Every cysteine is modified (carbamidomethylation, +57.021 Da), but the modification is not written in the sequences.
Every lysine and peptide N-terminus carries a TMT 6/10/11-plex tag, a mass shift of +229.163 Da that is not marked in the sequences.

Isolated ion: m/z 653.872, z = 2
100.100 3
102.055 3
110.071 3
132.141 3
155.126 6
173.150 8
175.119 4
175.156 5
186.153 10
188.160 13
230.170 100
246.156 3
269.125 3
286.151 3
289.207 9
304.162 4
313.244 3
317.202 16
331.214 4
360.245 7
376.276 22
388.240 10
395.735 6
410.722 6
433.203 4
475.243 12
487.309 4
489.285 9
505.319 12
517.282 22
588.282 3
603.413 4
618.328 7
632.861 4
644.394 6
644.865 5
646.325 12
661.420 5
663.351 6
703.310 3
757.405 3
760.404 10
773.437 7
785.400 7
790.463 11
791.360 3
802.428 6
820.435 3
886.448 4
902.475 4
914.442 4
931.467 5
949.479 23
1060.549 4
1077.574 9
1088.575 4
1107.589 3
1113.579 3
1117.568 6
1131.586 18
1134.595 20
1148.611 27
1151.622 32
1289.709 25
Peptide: SAEEREK
P(correct): 0.99
PTMs: only the fixed ones; Calculated mass: 1305.7294 Da; Bonds covered: 6 of 6; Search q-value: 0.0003; Protein: T-complex protein 1 subunit zeta (CCT6A, P40227); Measured neutral mass: 1305.729 Da; Stretches of unproven order: none
Peak assignments: 230.170 tag ion; 517.282 b3; 376.276 y1; 317.202 b1; 505.319 y2; 646.325 b4; 790.463 y4; 388.240 b2; 489.285 a3; 289.207 a1; 618.328 a4; 360.245 a2; 785.400 b5-17; 773.437 y4-17; 644.394 y3-17; 395.735 y4^2; 802.428 b5; 661.420 y3; 644.865 precursor-18^2; 931.467 b6; 914.442 b6-17; 487.309 y2-18; 902.475 y5-17; 102.055 Imm-E

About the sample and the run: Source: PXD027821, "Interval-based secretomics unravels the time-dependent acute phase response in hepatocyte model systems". The biological material was derived from Homo sapiens. Sample details: material: secretome (cell culture supernatant). Peptides were generated by digestion with trypsin. MS instrument: Q Exactive.